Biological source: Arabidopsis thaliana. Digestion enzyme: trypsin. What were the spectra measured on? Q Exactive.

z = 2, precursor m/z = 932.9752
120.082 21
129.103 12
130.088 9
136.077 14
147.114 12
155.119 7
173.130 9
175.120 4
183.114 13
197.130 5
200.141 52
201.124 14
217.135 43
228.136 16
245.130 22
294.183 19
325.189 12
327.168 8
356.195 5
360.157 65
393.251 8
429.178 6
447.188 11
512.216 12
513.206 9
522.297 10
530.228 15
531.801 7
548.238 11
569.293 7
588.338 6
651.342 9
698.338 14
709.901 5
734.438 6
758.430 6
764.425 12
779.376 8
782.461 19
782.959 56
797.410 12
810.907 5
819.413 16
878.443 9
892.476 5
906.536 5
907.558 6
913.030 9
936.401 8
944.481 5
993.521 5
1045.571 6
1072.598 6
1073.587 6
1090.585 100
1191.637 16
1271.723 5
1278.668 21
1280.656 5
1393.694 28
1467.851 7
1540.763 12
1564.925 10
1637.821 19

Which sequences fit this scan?
* NLPFDSTPTQLEEVFK	very high, 99%

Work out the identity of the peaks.
120.082 imm(F) | 129.103 y1-H2O+ | 130.088 y1-NH3+ | 147.114 y1+ | 200.141 a2+ | 217.135 internal PF-CO | 228.136 b2+ | 245.130 internal PF | 294.183 y2+ | 325.189 b3+ | 327.168 internal PTQ | 360.157 internal PFD | 393.251 y3+ | 447.188 internal PFDS | 522.297 y4+ | 548.238 internal PFDST | 569.293 internal PTQLE | 651.342 y5+ | 698.338 internal PTQLEE | 764.425 y6+ | 810.907 y14-NH3++ | 819.413 y14++ | 892.476 y7+ | 1090.585 y9+ | 1191.637 y10+ | 1278.668 y11+ | 1393.694 y12+ | 1540.763 y13+ | 1637.821 y14+

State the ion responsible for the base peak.
The signal at m/z 1090.585 corresponds to y9+, namely the last 9 residues (PTQLEEVFK), charge 1+.

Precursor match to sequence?
Theory gives m/z 932.9700; the error is then +5.6 ppm.

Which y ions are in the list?
y1, y2, y3, y4, y5, y6, y7, y9, y10, y11, y12, y13 and y14.

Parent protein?
Nuclear transport factor 2 (NTF2, Q9FME2), residues 299 to 314 (not unique: other genes encoding it, 2).